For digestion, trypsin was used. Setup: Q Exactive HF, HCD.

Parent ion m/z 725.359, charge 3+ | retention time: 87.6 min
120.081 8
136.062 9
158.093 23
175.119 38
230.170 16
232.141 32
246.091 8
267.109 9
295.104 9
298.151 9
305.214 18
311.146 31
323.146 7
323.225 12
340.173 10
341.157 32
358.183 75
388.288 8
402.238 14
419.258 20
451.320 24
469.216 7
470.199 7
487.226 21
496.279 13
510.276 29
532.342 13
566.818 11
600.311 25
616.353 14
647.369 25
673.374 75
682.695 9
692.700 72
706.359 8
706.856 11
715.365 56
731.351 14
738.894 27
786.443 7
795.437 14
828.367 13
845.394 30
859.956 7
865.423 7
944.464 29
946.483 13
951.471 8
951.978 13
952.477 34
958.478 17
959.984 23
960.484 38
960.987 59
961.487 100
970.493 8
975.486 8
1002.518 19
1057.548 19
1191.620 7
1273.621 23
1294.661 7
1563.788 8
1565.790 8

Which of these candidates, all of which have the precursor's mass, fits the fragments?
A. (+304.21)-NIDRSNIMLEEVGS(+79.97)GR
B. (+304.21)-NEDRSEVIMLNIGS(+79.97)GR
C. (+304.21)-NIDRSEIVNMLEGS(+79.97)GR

Answer: C
b and y ions matched in the spectrum: 7 for A, 4 for B and 13 for C.

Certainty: secure, 99%
Assigned peaks: 158.093 = y1-NH3 | 175.119 = y1 | 232.141 = y2 | 246.091 = internal NM | 305.214 = whole tag | 358.183 = y4-H3PO4 | 402.238 = b4^2+ | 419.258 = b1 | 487.226 = y5-H3PO4 | 510.276 = b6^2+ | 532.342 = b2 | 566.818 = b7^2+ | 600.311 = y6-H3PO4 | 616.353 = b8^2+ | 647.369 = b3 | 673.374 = b9^2+ | 692.700 = precursor-H3PO4^3+ | 715.365 = y13-H3PO4^2+ | 731.351 = y7-H3PO4 | 738.894 = b10^2+ | 786.443 = b4-NH3 | 795.437 = b11^2+ | 845.394 = y8-H3PO4 | 859.956 = b12^2+ | 944.464 = y9-H3PO4 | 1002.518 = b6-NH3 | 1057.548 = y10-H3PO4 | 1273.621 = y12-H3PO4